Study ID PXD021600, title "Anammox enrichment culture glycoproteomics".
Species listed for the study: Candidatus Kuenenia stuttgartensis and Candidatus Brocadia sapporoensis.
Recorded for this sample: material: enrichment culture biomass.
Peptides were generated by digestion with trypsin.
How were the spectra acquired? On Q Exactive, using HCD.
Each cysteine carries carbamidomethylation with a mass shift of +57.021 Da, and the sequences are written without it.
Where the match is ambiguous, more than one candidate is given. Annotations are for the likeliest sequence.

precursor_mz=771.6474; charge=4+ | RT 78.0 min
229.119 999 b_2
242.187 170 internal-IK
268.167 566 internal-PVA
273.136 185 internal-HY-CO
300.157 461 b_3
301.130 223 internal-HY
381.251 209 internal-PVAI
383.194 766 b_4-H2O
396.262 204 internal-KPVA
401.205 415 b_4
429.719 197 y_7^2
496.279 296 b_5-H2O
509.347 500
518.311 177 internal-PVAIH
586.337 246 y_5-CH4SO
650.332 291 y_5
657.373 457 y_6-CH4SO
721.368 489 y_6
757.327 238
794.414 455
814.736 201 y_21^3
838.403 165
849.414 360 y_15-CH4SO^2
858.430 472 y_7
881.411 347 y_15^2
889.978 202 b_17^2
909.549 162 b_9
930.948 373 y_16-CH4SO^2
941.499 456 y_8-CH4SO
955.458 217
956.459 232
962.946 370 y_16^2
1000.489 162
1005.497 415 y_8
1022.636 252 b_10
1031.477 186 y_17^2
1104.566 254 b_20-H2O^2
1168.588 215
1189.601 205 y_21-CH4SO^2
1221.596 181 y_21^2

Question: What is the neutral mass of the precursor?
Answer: 3082.560 Da, found by subtracting 1.00728 from the m/z and multiplying the difference by 4.

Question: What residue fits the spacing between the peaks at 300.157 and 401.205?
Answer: Subtraction gives 101.048, which matches the residue mass of threonine (T) (101.048).

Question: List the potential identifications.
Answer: {"DIATIKPVAIHYGEGVNHYFHATLM(+15.99)NR": "99%"}

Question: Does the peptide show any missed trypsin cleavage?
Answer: Zero.

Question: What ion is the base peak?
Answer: The signal at m/z 229.119 is annotated b_2: the first 2 residues (DI), charge 1+.